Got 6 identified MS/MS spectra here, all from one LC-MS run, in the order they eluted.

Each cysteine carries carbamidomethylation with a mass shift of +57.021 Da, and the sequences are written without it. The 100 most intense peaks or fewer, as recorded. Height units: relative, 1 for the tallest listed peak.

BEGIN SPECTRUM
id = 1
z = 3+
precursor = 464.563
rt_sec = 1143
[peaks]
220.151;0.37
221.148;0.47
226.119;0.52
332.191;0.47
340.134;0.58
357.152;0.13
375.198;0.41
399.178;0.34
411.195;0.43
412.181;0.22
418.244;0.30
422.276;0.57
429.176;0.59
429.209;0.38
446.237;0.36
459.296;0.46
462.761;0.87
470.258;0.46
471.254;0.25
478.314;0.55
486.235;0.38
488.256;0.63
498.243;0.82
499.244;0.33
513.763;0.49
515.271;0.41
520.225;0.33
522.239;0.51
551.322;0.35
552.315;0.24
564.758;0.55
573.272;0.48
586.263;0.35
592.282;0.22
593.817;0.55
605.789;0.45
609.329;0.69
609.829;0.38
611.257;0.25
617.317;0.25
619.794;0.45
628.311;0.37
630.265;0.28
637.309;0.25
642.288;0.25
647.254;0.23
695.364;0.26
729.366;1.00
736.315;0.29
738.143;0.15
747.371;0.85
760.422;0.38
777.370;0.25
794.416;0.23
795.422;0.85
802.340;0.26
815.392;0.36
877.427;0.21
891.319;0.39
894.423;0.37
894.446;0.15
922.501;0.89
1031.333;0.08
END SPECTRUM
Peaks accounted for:
y3+ 332.191
internal-NHF 399.178
y4-NH3+ 429.209
y4+ 446.237
b4+ 498.243
b4+ isotope 499.244
b9-NH3++ 522.239
y10-NH3++ 564.758
y10++ 573.272
b10-NH3++ 586.263
y6-H2O+ 628.311
y7-H2O+ 729.366
y7+ 747.371
y8+ 894.423
Best hit: FVNHFTEANQGK
P(correct): 0.90
Competing matches: none
Share of listed intensity explained: 27%

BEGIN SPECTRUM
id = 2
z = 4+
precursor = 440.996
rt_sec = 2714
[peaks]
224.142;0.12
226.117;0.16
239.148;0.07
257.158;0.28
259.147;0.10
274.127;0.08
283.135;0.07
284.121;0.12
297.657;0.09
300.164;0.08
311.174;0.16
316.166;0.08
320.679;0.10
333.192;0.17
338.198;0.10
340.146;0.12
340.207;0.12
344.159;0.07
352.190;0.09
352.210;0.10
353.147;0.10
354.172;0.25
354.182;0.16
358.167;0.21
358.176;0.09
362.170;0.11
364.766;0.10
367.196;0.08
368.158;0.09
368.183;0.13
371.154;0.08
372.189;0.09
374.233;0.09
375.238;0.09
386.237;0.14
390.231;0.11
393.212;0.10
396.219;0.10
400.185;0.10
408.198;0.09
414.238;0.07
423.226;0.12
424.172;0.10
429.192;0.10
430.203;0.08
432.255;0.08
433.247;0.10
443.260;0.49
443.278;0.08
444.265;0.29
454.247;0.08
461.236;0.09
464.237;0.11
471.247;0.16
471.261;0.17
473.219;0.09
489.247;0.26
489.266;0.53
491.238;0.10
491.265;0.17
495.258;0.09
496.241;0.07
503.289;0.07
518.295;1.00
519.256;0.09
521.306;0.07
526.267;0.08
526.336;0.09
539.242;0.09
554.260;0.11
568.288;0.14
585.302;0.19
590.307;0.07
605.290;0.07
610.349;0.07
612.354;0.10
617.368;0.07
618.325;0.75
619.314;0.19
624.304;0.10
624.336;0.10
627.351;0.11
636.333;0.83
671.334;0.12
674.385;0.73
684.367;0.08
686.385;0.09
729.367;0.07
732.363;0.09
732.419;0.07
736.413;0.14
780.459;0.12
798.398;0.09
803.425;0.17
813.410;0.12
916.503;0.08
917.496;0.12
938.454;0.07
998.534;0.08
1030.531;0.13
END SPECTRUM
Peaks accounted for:
b3-NH3+ 316.166
b3+ 333.192
internal-GKGE 372.189
y3+ 390.231
y8-H2O++ 393.212
internal-KGEV 414.238
b8++ 423.226
y4-H2O+ 443.260
y4-H2O+ isotope 444.265
b9-NH3++ 471.261
a5+ 491.265
y5+ 518.295
b5+ 519.256
y6+ 617.368
b6+ 618.325
y7+ 674.385
y13++ 686.385
y8+ 803.425
y9+ 916.503
Best hit: FGKGEVINLEGVGADKK
P(correct): 0.99
Competing matches: none
Share of listed intensity explained: 33%
Apparently also in the isolation window: GKDGINVFDVQK, charge 3, m/z 440.57; its peaks: y4+ 489.266, b6+ 585.302, y5+ 636.333, b7+ 684.367

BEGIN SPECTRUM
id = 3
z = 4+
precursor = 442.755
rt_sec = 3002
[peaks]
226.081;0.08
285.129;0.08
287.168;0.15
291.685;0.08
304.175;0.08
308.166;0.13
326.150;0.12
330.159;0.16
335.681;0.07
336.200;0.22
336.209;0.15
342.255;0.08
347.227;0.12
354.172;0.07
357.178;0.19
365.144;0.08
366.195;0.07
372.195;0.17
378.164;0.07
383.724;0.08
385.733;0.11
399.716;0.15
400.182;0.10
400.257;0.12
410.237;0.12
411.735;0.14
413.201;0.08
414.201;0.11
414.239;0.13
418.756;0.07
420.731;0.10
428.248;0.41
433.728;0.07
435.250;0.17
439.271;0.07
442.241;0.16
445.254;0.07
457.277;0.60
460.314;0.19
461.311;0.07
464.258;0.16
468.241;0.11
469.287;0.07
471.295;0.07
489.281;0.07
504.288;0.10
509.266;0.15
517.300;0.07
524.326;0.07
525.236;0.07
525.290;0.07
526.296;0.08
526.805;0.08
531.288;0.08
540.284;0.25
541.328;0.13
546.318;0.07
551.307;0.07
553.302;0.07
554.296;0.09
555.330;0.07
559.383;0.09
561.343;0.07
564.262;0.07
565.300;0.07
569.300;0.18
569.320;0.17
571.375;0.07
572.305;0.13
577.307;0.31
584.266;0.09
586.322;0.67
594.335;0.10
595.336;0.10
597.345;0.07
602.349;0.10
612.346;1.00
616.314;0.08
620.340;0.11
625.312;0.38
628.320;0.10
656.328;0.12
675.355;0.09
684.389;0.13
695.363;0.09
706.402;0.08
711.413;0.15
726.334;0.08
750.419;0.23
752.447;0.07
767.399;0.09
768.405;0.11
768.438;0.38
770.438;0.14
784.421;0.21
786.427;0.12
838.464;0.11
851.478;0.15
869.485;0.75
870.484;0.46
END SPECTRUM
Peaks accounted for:
y3-H2O+ 287.168
internal-NEI 357.178
y9++ 435.250
b4-H2O+ 439.271
b4+ 457.277
y11-H2O++ 526.296
y5+ 555.330
b5-NH3+ 569.300
b5+ 586.322
y6-H2O+ 594.335
y6+ 612.346
y7+ 711.413
y8-H2O+ 750.419
y8+ 768.438
b7+ 786.427
y9-H2O+ 851.478
y9+ 869.485
y9+ isotope 870.484
Best hit: TIKNEISLTGVGLHTGK
P(correct): 0.99
Competing matches: none
Share of listed intensity explained: 37%

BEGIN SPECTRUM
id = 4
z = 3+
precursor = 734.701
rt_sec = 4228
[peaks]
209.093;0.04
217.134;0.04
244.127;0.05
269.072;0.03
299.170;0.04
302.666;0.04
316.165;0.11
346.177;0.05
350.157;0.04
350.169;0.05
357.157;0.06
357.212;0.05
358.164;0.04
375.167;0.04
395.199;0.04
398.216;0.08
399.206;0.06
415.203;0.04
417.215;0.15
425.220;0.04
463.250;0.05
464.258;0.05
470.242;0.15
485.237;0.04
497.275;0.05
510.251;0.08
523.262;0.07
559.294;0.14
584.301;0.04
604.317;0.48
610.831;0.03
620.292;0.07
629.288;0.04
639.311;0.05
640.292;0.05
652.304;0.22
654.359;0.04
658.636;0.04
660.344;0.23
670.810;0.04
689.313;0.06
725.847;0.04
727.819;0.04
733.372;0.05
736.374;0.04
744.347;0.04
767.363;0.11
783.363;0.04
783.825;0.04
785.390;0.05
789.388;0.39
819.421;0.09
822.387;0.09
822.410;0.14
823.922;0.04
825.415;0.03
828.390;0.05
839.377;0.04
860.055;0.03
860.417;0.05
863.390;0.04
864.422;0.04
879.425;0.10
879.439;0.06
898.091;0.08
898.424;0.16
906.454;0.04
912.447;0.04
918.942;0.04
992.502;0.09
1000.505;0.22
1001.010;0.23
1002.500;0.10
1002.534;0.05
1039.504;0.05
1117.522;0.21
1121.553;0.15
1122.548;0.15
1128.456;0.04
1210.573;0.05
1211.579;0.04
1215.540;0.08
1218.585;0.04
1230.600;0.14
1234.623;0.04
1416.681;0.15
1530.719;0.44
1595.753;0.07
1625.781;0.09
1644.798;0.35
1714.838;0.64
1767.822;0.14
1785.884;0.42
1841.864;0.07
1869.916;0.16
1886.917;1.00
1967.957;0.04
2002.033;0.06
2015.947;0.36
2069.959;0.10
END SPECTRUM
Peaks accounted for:
internal-TAA 244.127
internal-ALN 299.170
b3+ 316.165
internal-MIT 346.177
internal-ITAA 357.212
y6++ 395.199
y3+ 398.216
b4-H2O+ 399.206
b4+ 417.215
b5-H2O+ 470.242
y4+ 497.275
b6+ 559.294
b7-H2O+ 654.359
y5+ 660.344
y6+ 789.388
y14++ 822.410
b9-H2O+ 825.415
y18++ 1000.505
y18++ isotope 1001.010
y8+ 1002.500
y9+ 1117.522
y10+ 1230.600
y12+ 1416.681
y13+ 1530.719
y14-H2O+ 1625.781
y15+ 1714.838
y16+ 1785.884
y17-NH3+ 1869.916
y17+ 1886.917
Best hit: AMITAALNGELDNVEYVNHK
P(correct): 0.99
Competing matches: none
Share of listed intensity explained: 52%

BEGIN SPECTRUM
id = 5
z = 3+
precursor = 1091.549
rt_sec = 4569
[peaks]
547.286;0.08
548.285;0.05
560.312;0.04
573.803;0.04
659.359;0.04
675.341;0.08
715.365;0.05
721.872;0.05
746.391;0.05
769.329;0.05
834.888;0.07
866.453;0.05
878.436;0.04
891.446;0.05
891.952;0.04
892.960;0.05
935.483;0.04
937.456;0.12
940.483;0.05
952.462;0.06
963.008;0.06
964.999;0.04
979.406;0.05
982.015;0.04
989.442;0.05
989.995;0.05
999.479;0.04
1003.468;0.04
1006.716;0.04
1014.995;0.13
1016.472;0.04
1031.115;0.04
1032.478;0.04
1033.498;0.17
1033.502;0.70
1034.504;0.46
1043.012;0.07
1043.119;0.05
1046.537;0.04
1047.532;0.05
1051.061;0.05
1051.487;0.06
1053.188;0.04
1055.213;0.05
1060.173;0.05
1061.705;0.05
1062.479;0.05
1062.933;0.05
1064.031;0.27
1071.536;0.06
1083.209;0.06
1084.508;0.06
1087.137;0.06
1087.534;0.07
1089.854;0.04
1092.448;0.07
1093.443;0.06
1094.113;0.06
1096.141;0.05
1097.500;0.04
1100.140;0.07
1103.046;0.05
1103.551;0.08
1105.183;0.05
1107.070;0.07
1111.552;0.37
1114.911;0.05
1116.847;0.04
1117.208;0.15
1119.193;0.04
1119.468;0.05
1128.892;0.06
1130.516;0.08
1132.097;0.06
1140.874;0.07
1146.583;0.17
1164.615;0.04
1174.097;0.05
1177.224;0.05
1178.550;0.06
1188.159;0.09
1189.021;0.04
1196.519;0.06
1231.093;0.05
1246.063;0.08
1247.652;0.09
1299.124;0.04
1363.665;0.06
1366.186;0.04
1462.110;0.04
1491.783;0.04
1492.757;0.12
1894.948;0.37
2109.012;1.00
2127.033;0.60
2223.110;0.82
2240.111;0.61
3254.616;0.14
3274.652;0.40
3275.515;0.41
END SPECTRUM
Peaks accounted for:
y5+ 547.286
y5+ isotope 548.285
y10++ 573.803
y6+ 675.341
y13++ 746.391
b15++ 834.888
b16++ 891.446
b16++ isotope 891.952
y9-NH3+ 1016.472
y9+ 1033.502
y9+ isotope 1034.504
y18++ 1046.537
b19++ 1064.031
b20-H2O++ 1111.552
y10+ 1146.583
y11+ 1247.652
b24++ 1363.665
y13+ 1491.783
b17+ 1894.948
b19-H2O+ 2109.012
b19+ 2127.033
b20-NH3+ 2223.110
b20+ 2240.111
Best hit: ISLSATHQQNTQTEEILMTLPNFQGSIDR
P(correct): 0.90
Competing matches: none
Share of listed intensity explained: 54%

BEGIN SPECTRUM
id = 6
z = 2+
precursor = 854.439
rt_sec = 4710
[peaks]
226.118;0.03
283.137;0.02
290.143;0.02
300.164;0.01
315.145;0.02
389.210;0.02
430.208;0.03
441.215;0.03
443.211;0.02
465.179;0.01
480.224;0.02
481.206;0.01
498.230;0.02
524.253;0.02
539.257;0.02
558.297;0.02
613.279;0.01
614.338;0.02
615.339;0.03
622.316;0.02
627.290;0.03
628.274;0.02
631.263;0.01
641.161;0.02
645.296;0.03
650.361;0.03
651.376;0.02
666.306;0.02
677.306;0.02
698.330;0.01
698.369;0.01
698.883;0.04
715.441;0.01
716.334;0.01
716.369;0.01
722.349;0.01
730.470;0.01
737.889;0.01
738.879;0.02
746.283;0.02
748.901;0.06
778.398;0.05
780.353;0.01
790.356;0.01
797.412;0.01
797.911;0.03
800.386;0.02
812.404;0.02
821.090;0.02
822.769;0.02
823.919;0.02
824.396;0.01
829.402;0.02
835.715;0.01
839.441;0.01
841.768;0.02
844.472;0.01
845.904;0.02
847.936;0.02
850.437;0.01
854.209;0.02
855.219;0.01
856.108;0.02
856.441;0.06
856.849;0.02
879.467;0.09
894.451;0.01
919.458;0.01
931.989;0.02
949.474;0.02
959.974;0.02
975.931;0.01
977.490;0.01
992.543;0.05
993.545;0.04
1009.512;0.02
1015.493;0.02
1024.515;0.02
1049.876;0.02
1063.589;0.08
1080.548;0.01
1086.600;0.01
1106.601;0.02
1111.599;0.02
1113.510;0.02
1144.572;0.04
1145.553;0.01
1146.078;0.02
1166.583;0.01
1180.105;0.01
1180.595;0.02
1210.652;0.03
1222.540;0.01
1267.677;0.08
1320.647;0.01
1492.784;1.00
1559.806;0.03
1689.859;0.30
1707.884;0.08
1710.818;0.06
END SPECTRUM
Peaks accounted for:
internal-PQ 226.118
y2+ 290.143
y3+ 389.210
internal-PQGF 430.208
b4+ 441.215
b5-H2O+ 480.224
b5-NH3+ 481.206
b5+ 498.230
b6-H2O+ 627.290
b6-NH3+ 628.274
b6+ 645.296
b7-H2O+ 698.330
y12++ 698.369
b7+ 716.334
y13-H2O++ 737.889
y6+ 778.398
y14++ 797.412
b8-NH3+ 812.404
y7+ 879.467
y8+ 992.543
y8+ isotope 993.545
y9+ 1063.589
y10+ 1210.652
y11+ 1267.677
y13+ 1492.784
prec+ 1707.884
Best hit: NTPQGFAITEFLVDR
P(correct): 0.99
Competing matches: none
Share of listed intensity explained: 52%

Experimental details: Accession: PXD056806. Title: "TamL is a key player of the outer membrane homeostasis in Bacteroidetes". Sample source (organism): Flavobacterium johnsoniae. The sample: medium: CYE medium. Digestion enzyme: trypsin. Instrument | timsTOF Pro.